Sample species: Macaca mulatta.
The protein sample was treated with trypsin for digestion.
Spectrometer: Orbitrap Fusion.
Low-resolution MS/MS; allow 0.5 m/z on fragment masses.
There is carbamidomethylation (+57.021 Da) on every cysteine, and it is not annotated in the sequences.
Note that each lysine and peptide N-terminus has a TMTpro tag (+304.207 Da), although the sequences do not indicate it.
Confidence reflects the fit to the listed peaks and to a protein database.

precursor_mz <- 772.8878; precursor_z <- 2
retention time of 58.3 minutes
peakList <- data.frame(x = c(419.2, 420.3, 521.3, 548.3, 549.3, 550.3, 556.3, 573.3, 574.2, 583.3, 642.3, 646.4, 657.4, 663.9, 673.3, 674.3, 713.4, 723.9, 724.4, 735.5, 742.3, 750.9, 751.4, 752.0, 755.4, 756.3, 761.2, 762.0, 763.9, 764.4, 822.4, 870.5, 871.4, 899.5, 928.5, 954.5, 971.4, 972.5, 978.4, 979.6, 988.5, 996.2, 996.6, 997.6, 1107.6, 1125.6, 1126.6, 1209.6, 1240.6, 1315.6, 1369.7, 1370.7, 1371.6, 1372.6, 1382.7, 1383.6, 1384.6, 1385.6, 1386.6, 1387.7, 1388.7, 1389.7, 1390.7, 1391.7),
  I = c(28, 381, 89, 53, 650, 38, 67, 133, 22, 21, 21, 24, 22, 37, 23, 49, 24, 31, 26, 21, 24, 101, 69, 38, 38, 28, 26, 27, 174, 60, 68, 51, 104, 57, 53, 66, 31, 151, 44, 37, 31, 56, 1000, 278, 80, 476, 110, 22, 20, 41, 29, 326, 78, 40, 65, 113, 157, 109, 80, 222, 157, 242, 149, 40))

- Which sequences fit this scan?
  - DEPPQTPWDR, probability 99%

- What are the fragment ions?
  420.3 b1, 521.3 a2, 549.3 b2, 550.3 b2 13C, 556.3 y4-17, 573.3 y4, 574.2 y4 13C, 646.4 b3, 674.3 y5, 763.9 precursor-18^2, 871.4 b5, 899.5 y7, 954.5 b6-18, 972.5 b6, 978.4 y8-18, 996.6 y8, 997.6 y8 13C, 1107.6 y9-18, 1125.6 y9, 1126.6 y9 13C, 1370.7 b9, 1371.6 b9 13C

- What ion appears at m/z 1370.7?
  The peak at m/z 1370.7 comes from b9, that is, the first 9 residues (DEPPQTPWD), charge 1+.

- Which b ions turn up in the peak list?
  b1, b2, b3, b5, b6 and b9.